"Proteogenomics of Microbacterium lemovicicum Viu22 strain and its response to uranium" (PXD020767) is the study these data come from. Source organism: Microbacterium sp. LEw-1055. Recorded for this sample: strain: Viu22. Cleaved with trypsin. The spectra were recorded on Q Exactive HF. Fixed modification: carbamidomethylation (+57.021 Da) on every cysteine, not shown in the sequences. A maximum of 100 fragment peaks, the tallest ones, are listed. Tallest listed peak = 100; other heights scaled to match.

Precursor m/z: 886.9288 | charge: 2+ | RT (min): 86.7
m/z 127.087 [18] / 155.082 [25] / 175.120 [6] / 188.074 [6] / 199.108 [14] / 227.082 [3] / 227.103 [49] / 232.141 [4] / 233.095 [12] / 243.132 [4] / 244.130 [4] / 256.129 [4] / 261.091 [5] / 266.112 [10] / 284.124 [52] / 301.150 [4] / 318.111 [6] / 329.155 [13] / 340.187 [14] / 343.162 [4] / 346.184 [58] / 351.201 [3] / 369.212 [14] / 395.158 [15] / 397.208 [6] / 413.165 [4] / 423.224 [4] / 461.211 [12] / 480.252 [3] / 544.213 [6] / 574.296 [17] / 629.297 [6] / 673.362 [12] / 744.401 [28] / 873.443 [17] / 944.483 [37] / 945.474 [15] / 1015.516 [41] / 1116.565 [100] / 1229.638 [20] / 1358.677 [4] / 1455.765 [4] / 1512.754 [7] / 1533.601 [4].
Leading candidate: MEGPEITAAEAVLDNGR (0.99)
PTMs: none
Theoretical neutral mass: 1771.8411 Da
Neutral mass: 1771.843 Da
Interpreted peaks: 127.09 internal GP-CO, 155.08 internal GP, 175.12 y1, 199.11 internal PE-CO, 227.10 internal PE, 232.14 y2, 233.10 a2, 243.13 internal EI, 244.13 internal TAA, 261.09 b2, 266.11 internal EGP-H2O, 284.12 internal EGP, 318.11 b3, 329.16 y3-NH3, 340.19 internal PEI, 343.16 internal LDN, 346.18 y3, 397.21 internal GPEI, 413.17 internal EGPE, 461.21 y4, 544.21 b5, 574.30 y5, 673.36 y6, 744.40 y7, 873.44 y8, 944.48 y9, 1015.52 y10, 1116.57 y11, 1229.64 y12, 1358.68 y13, 1512.75 y15